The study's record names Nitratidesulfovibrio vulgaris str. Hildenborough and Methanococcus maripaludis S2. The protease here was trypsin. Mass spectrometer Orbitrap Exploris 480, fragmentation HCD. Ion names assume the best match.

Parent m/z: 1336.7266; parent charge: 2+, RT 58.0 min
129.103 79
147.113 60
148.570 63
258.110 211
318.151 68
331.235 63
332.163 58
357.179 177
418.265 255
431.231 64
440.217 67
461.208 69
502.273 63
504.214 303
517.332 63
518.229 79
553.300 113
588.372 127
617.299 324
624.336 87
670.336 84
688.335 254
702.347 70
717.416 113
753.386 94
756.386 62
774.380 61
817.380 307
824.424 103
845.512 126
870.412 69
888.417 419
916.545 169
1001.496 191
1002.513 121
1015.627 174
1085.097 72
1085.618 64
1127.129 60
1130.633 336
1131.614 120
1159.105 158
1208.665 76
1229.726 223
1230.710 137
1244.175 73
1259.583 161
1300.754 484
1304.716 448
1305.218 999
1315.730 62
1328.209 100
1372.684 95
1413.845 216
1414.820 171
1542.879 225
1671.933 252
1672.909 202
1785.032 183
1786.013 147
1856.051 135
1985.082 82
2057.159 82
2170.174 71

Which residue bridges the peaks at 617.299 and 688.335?
The observed gap, 71.036, agrees with the residue mass of alanine (A), 71.037.

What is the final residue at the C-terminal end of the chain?
K, lysine.

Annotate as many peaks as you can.
- y1 +K, 147.113
- y3 +LA, 331.235
- y4 +S, 418.265
- y5 +V, 517.332
- y6 +A, 588.372
- y7 +E, 717.416
- y8 +K, 845.512
- y9 +A, 916.545
- y10 +V, 1015.627
- y11 +D, 1130.633
- y12 +V, 1229.726
- y13 +A, 1300.754
- y14 +I, 1413.845
- y15 +E, 1542.879
- y16 +E, 1671.933
- y17 +L, 1785.032
- y18 +A, 1856.051
- y19 +E, 1985.082
- y21^2 +LA, 1085.097
- b3 +DAA, 258.110
- b4 +V, 357.179
- b5 +M[Oxidation], 504.214
- b6 +L, 617.299
- b7 +A, 688.335
- b8 +E, 817.380
- b9 +A, 888.417
- b10 +L, 1001.496
- b12 +EE, 1259.583
- b13 +I, 1372.684
- y1-H2O, 129.103
- b5-CH4SO, 440.217
- b6-CH4SO, 553.300
- b7-CH4SO, 624.336
- b7-H2O, 670.336
- b8-CH4SO, 753.386
- b9-H2O, 870.412
- prec-CH4SO^2, 1304.716
- prec-NH3^2, 1328.209
- internal AVM[Oxidation], 318.151
- internal M[Oxidation]LA, 332.163
- internal AVM[Oxidation]L, 431.231
- internal M[Oxidation]LAE, 461.208
- prec-CH4SO^2 13C, 1305.218

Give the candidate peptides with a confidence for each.
DAAVM[Oxidation]LAEALEEIAVDVAKEAVSLAK, 0.90

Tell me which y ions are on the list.
y1, y3, y4, y5, y6, y7, y8, y9, y10, y11, y12, y13, y14, y15, y16, y17, y18, y19 and y21.